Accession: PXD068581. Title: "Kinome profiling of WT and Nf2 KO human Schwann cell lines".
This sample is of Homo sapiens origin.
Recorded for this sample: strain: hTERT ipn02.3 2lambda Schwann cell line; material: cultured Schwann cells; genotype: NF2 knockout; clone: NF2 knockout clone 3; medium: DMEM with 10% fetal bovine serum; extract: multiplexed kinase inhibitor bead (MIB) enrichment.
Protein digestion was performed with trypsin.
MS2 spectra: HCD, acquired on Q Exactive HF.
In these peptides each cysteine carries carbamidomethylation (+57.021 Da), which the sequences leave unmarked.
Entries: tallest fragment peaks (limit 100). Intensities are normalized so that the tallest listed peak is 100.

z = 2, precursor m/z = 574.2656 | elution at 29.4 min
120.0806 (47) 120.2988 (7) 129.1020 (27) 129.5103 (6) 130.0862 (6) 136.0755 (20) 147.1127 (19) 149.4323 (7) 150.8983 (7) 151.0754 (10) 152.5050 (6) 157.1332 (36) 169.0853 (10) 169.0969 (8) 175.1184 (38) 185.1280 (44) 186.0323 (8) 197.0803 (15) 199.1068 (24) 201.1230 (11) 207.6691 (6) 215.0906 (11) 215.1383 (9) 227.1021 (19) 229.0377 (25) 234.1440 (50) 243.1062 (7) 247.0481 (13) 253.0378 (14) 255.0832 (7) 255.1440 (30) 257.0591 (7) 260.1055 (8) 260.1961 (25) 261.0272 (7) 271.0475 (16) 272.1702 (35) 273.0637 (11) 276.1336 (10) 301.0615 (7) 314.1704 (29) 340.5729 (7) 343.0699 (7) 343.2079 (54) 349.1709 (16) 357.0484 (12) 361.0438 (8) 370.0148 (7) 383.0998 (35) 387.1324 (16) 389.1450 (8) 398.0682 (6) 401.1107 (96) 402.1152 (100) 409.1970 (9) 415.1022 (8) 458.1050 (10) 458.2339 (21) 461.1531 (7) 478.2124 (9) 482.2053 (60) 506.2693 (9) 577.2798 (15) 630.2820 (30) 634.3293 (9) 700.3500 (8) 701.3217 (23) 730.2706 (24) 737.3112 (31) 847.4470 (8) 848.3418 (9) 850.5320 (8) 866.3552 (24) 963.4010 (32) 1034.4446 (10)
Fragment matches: 147.1127 -> y1 +K, 234.1440 -> y2 +S, 349.1709 -> y3 +D, 478.2124 -> y4 +E, 577.2798 -> y5 +V, 737.3112 -> y6 +C, 866.3552 -> y7 +E, 963.4010 -> y8 +P, 482.2053 -> y8++, 1034.4446 -> y9 +A, 185.1280 -> b2 +IA, 129.1020 -> y1-H2O, 130.0862 -> y1-NH3, 848.3418 -> y7-H2O, 157.1332 -> a2, 387.1324 -> internal-PEC, 389.1450 -> internal-ECV, 730.2706 -> internal-PECVED
What it could be: {"IAPECVEDSK": 0.99}
Elemental formula: C47H78N12O19S
Calculated mass: 1146.5227 Da
Mass error: -5.3 ppm
Explained intensity: 30%
Backbone bonds with an ion: 9 of 9
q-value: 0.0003
Protein: Tyrosine-protein kinase JAK1 (JAK1, P23458)
Neutral mass: 1146.517 Da
Cleavage: one end was not made by the enzyme